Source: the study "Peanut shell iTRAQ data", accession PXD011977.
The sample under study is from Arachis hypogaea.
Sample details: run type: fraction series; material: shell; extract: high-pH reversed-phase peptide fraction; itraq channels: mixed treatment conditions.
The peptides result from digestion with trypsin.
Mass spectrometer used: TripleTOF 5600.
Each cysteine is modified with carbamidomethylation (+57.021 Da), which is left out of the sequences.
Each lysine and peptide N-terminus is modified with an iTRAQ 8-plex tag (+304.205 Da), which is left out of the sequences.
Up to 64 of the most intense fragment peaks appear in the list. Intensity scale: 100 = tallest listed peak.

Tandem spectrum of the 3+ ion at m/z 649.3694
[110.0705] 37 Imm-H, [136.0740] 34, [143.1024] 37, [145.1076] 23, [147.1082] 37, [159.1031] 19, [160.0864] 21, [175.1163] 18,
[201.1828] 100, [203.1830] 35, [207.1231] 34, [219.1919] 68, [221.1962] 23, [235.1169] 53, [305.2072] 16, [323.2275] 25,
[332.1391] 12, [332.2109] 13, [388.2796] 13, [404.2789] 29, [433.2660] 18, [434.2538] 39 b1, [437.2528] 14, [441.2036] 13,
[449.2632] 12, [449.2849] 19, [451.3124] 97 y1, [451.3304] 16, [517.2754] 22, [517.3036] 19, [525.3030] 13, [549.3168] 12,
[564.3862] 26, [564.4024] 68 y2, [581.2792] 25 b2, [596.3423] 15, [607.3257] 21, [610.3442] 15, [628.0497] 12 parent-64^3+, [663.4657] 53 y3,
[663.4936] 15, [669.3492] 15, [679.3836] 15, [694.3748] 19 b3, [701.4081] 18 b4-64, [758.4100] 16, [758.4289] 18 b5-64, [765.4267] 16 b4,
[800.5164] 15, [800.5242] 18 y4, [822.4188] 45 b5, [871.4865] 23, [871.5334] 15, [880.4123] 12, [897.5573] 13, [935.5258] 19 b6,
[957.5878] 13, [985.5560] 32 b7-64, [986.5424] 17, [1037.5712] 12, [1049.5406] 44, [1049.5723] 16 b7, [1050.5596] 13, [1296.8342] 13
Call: EM(+15.99)IAGLNPHVIK
Reliability: 99%
Molecular formula: C73[13C]14H148N22[15N]2O23S
Monoisotopic mass: 1945.1280 Da
Precursor mass error: -21.4 ppm
Intensity explained: 33%
Bond coverage: 11 of 11
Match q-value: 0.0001
Neutral mass: 1945.086 Da